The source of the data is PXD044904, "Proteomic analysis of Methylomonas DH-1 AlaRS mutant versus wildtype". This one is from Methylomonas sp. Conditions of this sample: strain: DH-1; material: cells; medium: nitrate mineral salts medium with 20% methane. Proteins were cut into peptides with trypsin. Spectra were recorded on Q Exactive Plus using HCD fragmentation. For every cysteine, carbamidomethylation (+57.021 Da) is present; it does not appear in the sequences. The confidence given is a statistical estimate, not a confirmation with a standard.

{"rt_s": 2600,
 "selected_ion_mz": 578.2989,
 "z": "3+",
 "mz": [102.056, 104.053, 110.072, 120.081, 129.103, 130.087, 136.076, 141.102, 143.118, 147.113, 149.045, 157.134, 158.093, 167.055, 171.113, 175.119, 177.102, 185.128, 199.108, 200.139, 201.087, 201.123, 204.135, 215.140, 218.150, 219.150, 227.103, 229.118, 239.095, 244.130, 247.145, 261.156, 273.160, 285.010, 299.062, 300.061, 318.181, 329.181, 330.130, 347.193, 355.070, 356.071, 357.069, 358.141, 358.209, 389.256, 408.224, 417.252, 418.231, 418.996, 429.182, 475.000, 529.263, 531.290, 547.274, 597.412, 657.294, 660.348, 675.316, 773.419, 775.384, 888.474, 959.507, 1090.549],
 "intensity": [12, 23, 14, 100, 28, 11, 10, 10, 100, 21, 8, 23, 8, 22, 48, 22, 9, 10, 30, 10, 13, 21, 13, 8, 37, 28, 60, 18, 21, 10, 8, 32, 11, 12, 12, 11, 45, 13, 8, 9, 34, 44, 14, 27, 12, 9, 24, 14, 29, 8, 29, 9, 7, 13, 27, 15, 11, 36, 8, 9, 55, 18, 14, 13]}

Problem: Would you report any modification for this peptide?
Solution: None to report.

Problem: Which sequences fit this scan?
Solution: AVFVPEMAIDLEAEAK (prob. 99%)

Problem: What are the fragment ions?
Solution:
| m/z | ion |
|---|---|
| 120.08 | Imm-F |
| 143.12 | a2 |
| 227.10 | internal PE |
| 775.38 | y7 |
| 171.11 | b2 |
| 318.18 | b3 |
| 218.15 | y2 |
| 199.11 | internal PE-CO |
| 418.23 | y4 |
| 429.18 | internal PEMA |
| 129.10 | y1-H2O |
| 219.15 | internal VF-CO |
| 547.27 | y5 |
| 358.14 | internal PEM |
| 104.05 | Imm-M |
| 157.13 | internal AI-CO |
| 147.11 | y1 |
| 201.12 | y2-NH3 |
| 888.47 | y8 |
| 229.12 | internal ID |
| 417.25 | b4 |
| 959.51 | y9 |
| 1090.55 | y10 |
| 329.18 | y3-H2O |
| 201.09 | internal EA |
| 102.06 | Imm-E |
| 130.09 | y1-NH3 |
| 657.29 | internal PEMAID |
| 200.14 | y2-H2O |
| 185.13 | internal AI |
| 389.26 | a4 |
| 347.19 | y3 |
| 247.15 | internal VF |
| 330.13 | internal EAE |
| 529.26 | y5-H2O |

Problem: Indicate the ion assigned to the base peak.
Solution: m/z 120.081 is Imm-F: the immonium ion of phenylalanine.

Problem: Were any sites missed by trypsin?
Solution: No missed sites.